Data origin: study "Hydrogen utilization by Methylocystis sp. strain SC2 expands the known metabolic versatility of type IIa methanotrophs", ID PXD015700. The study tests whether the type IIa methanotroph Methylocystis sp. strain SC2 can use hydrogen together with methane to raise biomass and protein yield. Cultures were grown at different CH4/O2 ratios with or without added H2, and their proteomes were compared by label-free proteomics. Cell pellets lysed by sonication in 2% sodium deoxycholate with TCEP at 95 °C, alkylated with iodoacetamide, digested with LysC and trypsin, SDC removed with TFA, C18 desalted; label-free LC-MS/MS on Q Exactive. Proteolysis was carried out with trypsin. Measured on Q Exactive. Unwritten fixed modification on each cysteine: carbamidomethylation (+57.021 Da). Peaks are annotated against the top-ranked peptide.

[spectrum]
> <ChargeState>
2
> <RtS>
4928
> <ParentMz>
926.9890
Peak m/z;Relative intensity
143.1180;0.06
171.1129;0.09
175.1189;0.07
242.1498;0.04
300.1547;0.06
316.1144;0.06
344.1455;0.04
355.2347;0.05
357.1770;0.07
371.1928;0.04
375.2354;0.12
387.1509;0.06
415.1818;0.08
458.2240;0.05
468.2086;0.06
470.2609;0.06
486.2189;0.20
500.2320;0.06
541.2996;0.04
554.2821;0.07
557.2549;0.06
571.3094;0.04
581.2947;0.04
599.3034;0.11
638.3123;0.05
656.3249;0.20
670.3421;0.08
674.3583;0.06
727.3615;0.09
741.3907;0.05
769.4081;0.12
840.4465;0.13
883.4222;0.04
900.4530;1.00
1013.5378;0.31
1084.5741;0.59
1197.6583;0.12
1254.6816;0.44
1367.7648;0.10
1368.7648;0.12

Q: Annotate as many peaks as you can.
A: 175.1189 y1+ +R, 375.2354 y3+ +SI, 674.3583 y6+ +NAN, 900.4530 y8+ +PE, 1013.5378 y9+ +I, 1084.5741 y10+ +A, 1197.6583 y11+ +I, 1254.6816 y12+ +G, 1367.7648 y13+ +L, 171.1129 b2+ +AV, 300.1547 b3+ +E, 415.1818 b4+ +D, 486.2189 b5+ +A, 599.3034 b6+ +L, 656.3249 b7+ +G, 769.4081 b8+ +I, 840.4465 b9+ +A, 883.4222 y8-NH3+, 468.2086 b5-H2O+, 581.2947 b6-H2O+, 638.3123 b7-H2O+, 143.1180 a2+, 458.2240 a5+, 571.3094 a6+, 242.1498 internal ALG, 316.1144 internal EDA, 344.1455 internal VED, 355.2347 internal ALGI, 357.1770 internal DALG, 1368.7648 y13+ isotope

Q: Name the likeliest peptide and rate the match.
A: AVEDALGIAIPENANSIR
ID confidence: confident

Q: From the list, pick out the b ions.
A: b2, b3, b4, b5, b6, b7, b8 and b9.

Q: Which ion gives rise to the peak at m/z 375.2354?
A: The signal at m/z 375.2354 corresponds to y3+, namely the last 3 residues (SIR), charge 1+.

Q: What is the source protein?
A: Uptake hydrogenase large subunit (EHO51_17480, A0A3G8MAN2, Methylocystis rosea), residues 116 to 133.

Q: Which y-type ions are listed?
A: y1, y3, y6, y8, y9, y10, y11, y12 and y13.